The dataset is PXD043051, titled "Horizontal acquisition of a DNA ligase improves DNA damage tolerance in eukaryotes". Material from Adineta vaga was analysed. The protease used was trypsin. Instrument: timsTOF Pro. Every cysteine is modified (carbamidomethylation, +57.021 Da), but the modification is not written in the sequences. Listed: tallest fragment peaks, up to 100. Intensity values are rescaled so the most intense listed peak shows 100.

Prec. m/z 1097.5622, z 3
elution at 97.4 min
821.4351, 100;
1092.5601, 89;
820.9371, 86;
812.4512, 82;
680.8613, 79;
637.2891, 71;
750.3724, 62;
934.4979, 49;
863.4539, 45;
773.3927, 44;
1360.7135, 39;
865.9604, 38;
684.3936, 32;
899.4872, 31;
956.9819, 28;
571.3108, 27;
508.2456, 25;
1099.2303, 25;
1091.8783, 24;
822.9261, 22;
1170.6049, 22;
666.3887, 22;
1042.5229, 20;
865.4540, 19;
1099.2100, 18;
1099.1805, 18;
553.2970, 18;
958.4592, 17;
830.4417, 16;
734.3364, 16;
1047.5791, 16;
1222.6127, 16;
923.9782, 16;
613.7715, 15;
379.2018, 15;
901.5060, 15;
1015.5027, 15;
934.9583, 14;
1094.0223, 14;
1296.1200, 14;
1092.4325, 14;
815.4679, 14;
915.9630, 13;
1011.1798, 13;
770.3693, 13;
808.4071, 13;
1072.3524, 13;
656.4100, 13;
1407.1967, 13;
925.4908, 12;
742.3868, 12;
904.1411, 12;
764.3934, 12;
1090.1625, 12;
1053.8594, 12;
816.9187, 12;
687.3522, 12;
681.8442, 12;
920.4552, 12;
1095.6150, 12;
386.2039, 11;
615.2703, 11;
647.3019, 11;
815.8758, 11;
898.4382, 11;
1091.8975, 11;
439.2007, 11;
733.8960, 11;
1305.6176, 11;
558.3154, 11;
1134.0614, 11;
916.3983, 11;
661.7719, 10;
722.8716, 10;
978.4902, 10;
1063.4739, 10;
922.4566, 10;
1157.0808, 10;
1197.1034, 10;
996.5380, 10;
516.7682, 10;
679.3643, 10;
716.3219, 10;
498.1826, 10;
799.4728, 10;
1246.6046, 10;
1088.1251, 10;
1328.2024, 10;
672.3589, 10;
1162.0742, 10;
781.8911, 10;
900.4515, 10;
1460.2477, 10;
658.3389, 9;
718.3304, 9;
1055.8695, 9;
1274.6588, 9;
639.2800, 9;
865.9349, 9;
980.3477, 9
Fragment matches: 379.20: y(3) +TMK; 508.25: y(4) +E; 637.29: y(5) +E; 750.37: y(6) +I; 863.45: y(7) +L; 571.31: b(5); 684.39: b(6) +I; 812.45: b(7) +Q; 899.49: b(8) +S; 996.54: b(9) +P; 1274.66: y(11)-NH3; 553.30: b(5)-H2O; 666.39: b(6)-H2O; 386.20: internal IASN
Candidate sequences:
#1 IDLTQIQSPADYATIASNPESLVLIEETMK [90%]
PTMs: none
Molecular formula: C144H236N34O51S
Theoretical neutral mass: 3289.6639 Da
Mass error: +0.3 ppm
Share of listed intensity explained: 23%
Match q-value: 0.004
From protein: AAA+ ATPase domain-containing protein (XAT740_LOCUS13847, A0A814HN76)
Residues: 251-280
Measured neutral mass: 3289.665 Da
Order taken from the database: I1-Q5, A10-V23, T28-K30